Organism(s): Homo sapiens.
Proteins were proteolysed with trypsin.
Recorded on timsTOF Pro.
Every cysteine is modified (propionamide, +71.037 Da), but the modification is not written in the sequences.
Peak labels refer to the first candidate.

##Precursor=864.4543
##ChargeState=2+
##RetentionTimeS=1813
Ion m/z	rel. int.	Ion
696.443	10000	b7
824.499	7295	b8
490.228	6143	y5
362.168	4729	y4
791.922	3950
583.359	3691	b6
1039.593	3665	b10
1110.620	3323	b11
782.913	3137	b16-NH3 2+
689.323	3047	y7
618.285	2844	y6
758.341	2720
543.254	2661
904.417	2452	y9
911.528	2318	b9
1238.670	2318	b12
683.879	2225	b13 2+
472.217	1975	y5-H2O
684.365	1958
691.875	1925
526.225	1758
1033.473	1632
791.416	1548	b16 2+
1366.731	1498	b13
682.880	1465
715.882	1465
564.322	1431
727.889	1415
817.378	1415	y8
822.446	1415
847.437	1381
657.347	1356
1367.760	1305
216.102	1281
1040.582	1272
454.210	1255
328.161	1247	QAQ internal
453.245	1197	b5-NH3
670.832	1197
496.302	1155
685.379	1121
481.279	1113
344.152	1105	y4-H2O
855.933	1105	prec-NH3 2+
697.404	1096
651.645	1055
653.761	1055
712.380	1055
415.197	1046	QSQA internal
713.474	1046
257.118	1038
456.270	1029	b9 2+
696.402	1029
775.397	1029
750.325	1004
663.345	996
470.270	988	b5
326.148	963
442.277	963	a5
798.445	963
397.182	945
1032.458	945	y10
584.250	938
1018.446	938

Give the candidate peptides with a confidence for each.
1) KAAAQLLQSQAQQSGAQ [0.99]

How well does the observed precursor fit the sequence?
The computed m/z is 864.4554; the error is therefore -1.3 ppm.

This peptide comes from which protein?
Septin-11 (SEPTIN11, Q9NVA2), residues 399 to 415.